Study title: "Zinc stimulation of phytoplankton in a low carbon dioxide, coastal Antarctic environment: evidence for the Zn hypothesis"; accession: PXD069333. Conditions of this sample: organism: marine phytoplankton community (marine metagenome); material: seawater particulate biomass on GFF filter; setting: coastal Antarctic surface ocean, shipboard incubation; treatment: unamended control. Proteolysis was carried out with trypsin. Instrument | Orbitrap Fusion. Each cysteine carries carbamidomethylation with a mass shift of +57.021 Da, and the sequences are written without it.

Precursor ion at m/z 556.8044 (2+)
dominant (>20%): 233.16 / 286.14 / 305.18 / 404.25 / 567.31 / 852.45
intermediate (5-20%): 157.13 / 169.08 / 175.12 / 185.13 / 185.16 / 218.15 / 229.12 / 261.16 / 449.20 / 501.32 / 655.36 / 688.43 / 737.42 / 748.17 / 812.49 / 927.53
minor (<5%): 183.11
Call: FLDGIYVSAK
Reliability: very strong, 99%
PTMs: none
Theoretical neutral mass: 1111.5914 Da
Share of listed intensity explained: 75%
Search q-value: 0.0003
Observed mass: 1111.594 Da
Order not fixed by the main ion series: F1-L2, G4-I5, A9-K10
Peak labels:
- a2, 233.16
- y8, 852.45
- y3, 305.18
- int LDG, 286.14
- y5, 567.31
- y4, 404.25
- int DGIY, 449.20
- y7, 737.42
- b2, 261.16
- y2, 218.15
- int LD, 229.12